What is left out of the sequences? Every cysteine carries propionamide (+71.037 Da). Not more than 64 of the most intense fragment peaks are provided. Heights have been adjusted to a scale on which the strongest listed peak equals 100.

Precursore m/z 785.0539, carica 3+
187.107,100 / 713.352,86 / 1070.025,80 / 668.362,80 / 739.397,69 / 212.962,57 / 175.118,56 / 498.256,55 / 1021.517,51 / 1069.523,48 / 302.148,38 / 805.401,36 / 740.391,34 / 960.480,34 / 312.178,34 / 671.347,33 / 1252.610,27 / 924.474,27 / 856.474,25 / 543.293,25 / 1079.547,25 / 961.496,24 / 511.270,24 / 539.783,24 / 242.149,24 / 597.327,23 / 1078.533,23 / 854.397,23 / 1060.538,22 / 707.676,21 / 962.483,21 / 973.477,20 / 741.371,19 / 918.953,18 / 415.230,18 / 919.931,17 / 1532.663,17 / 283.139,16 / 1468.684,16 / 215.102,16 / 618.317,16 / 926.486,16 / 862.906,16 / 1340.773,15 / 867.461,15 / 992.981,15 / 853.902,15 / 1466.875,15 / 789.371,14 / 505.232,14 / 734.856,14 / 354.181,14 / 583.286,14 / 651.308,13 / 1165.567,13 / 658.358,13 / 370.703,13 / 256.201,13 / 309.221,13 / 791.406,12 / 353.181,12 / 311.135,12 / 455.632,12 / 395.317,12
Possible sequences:
  DVPGFLQQSQ(+0.98)SSGPGQAAVWHR, tentative
  DVPGFLQQSQSSGPGQAAVWHR isolated at M+1, speculative
A deamidated peptide is hard to tell from a heavier isotope of the unmodified one.
Source protein: 26S proteasome non-ATPase regulatory subunit 13 (PSMD13, Q5E964); Protein's organism: Bos taurus
Explained peaks (top candidate): 187.107 -> a2, 1070.025 -> y20^2+, 668.362 -> y5, 739.397 -> y6, 175.118 -> y1, 498.256 -> y3, 1021.517 -> y9, 302.148 -> internal PGF, 312.178 -> y2, 671.347 -> internal PGFLQQ, 1252.610 -> y12, 924.474 -> y8, 543.293 -> internal PGFLQ, 511.270 -> y9^2+, 539.783 -> y10^2+, 242.149 -> internal LQ, 597.327 -> y4, 1078.533 -> y10, 854.397 -> y16-NH3^2+, 415.230 -> internal PGFL, 283.139 -> internal PGQ, 1468.684 -> y14, 215.102 -> b2, 862.906 -> y16^2+, 867.461 -> y7, 992.981 -> y18^2+, 853.902 -> y16-H2O^2+, 734.856 -> y14^2+, 583.286 -> y11^2+, 1165.567 -> y11

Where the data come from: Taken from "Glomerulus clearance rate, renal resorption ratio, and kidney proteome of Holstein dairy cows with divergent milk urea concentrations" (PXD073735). The sample under study is from Bos taurus. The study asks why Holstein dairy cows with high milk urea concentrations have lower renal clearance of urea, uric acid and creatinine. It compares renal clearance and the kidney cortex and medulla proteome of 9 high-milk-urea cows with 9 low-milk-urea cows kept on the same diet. Sample details: strain: German Holstein; material: kidney cortex and medulla; medium: total mixed ration, 15% crude protein. Digestion protease: trypsin. The data come from Q Exactive HF.